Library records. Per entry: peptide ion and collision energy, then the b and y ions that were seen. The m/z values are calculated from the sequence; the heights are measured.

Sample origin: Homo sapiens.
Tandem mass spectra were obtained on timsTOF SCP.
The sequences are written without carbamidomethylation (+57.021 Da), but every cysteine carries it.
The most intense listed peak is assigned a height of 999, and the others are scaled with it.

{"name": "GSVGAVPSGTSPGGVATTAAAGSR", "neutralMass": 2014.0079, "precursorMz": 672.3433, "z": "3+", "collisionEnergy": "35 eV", "masses": [262.15, 301.15, 319.17, 372.19, 390.21, 461.25, 471.26, 532.28, 558.29, 568.31, 601.81, 633.33, 655.34, 712.36, 724.36, 734.38, 772.89, 805.42, 822.42, 900.44, 904.48, 961.51, 1018.53, 1111.54, 1115.58], "heights": [435, 537, 370, 745, 435, 999, 486, 574, 426, 240, 319, 638, 250, 407, 439, 421, 444, 310, 476, 559, 375, 42, 278, 264, 236], "assignment": ["y2", "b4", "y3", "b5", "y4", "y5", "b6", "y6", "y13++", "b7", "y14++", "y7", "b8", "b9", "y17++", "y8", "y18++", "y9", "y19++", "b11", "y10", "y11", "y12", "b14", "y13"]}

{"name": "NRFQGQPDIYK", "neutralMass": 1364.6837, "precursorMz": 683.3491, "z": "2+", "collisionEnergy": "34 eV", "masses": [271.15, 423.26, 538.29, 603.30, 635.34, 731.36, 820.42, 943.44, 1056.52], "heights": [514, 382, 754, 63, 280, 999, 382, 468, 400], "assignment": ["b2", "y3", "y4", "b5", "y5", "b6", "y7", "b8", "b9"]}

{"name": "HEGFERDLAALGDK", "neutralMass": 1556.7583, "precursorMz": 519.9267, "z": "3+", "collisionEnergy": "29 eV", "masses": [267.11, 319.16, 432.25, 436.19, 492.73, 503.28, 528.25, 563.77, 574.32, 620.31, 646.34, 687.40, 710.86, 756.34], "heights": [543, 58, 838, 999, 704, 52, 889, 785, 514, 450, 578, 445, 855, 277], "assignment": ["b2", "y3", "y4", "b7++", "b8++", "y5", "b9++", "b10++", "y6", "b11++", "y12++", "y7", "y13++", "b6"]}

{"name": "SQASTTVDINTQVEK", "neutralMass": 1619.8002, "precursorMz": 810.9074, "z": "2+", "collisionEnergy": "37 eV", "masses": [216.10, 276.16, 287.14, 374.17, 375.22, 475.21, 503.28, 576.26, 604.33, 675.33, 718.37, 790.36, 831.46, 903.44, 946.48, 1045.55, 1118.53, 1146.60, 1247.65, 1334.68, 1405.72], "heights": [539, 719, 999, 576, 338, 386, 407, 412, 486, 602, 407, 412, 344, 433, 333, 518, 565, 280, 180, 211, 243], "assignment": ["b2", "y2", "b3", "b4", "y3", "b5", "y4", "b6", "y5", "b7", "y6", "b8", "y7", "b9", "y8", "y9", "b11", "y10", "y11", "y12", "y13"]}

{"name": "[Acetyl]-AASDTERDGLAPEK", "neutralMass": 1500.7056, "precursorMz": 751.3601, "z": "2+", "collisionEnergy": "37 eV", "masses": [276.16, 373.21, 444.25, 614.35, 1058.47, 1129.51], "heights": [495, 999, 845, 422, 715, 374], "assignment": ["y2", "y3", "y4", "y6", "b10", "b11"]}

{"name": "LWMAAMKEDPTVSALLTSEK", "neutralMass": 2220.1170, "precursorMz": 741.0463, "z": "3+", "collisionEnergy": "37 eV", "masses": [300.17, 431.21, 464.24, 502.25, 538.75, 573.29, 573.32, 577.32, 690.40, 695.36, 759.41, 761.44, 824.93, 848.47, 895.96, 947.54, 961.46, 961.48, 1048.59, 1054.52, 1076.49, 1145.64, 1260.67], "heights": [999, 675, 382, 414, 495, 130, 554, 347, 292, 454, 864, 405, 333, 175, 338, 301, 50, 432, 292, 396, 50, 500, 95], "assignment": ["b2", "b3", "y4", "b4", "b9++", "b5", "y11++", "y5", "y6", "y13++", "y14++", "y7", "y15++", "y8", "y17++", "y9", "b8", "y18++", "y10", "y19++", "b9", "y11", "y12"]}

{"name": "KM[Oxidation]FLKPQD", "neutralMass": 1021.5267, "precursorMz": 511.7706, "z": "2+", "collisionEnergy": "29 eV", "masses": [262.10, 359.16, 487.25, 536.29, 600.34, 664.39, 747.40, 894.44], "heights": [352, 518, 618, 532, 668, 597, 999, 510], "assignment": ["y2", "y3", "y4", "b4", "y5", "b5", "y6", "y7"]}

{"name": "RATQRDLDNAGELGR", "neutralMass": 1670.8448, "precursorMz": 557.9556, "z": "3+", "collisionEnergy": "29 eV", "masses": [232.14, 329.19, 345.22, 364.69, 478.75, 530.26, 531.29, 599.80, 602.33, 613.35, 664.32, 716.37, 720.86, 722.86, 749.37, 831.40, 944.48, 956.49], "heights": [309, 451, 999, 355, 493, 519, 247, 857, 389, 263, 489, 230, 393, 322, 397, 451, 414, 268], "assignment": ["y2", "b3", "y3", "b6++", "b8++", "y10++", "y5", "b11++", "y6", "b5", "b12++", "y7", "b13++", "y13++", "b14++", "y8", "y9", "b8"]}

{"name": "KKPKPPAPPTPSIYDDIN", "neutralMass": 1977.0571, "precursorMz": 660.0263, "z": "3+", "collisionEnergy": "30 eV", "masses": [374.25, 476.20, 521.82, 613.87, 639.26, 670.41, 747.49, 751.94, 752.35, 866.97, 923.51], "heights": [999, 545, 834, 892, 272, 735, 355, 231, 264, 859, 859], "assignment": ["b7++", "y4", "b10++", "b12++", "y5", "b13++", "b7", "b14++", "y6", "b16++", "b17++"]}